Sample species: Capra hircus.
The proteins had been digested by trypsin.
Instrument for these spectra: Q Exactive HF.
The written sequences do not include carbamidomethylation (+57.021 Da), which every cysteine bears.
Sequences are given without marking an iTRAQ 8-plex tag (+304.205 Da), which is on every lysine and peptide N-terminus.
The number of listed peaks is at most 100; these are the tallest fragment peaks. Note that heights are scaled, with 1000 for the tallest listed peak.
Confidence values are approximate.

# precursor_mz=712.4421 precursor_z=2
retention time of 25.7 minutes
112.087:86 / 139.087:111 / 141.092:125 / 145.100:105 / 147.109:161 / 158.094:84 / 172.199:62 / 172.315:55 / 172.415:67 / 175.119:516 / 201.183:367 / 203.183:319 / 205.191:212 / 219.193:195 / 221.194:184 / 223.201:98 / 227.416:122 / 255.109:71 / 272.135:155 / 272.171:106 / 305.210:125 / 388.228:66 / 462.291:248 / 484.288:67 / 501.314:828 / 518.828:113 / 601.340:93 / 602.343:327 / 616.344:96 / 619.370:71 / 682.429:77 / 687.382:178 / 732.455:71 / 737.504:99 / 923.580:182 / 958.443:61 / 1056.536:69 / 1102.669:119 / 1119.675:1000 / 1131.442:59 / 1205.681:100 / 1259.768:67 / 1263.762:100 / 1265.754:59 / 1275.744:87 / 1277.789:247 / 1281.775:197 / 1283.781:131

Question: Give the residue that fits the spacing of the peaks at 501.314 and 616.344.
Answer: They sit 115.030 apart, and that matches aspartate (D) (residue mass 115.027).

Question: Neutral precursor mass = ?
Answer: The m/z less the proton mass (1.00728), all multiplied by 2, is 1422.870 Da.

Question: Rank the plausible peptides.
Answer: KADLVNR
Conf.: 95%

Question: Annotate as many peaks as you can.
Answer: 112.087 imm(R-NH3) | 158.094 y(1)-NH3 | 175.119 y(1) | 272.135 y(2)-NH3 | 388.228 y(3) | 484.288 y(4)-NH3 | 501.314 y(4) | 518.828 b(4)^2 | 616.344 y(5) | 687.382 y(6) | 737.504 b(1) | 923.580 b(3)

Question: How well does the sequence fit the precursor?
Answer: Using the theoretical m/z of 712.4457, one obtains an error of -5.0 ppm.

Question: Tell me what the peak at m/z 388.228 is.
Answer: That's y(3) at m/z 388.228, in other words the last 3 residues (VNR), charge 1+.

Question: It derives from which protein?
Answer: Programmed cell death 6-interacting protein (PDCD6IP, A0A452GBJ0), residues 379 to 385; number of other genes with the same peptide: 4.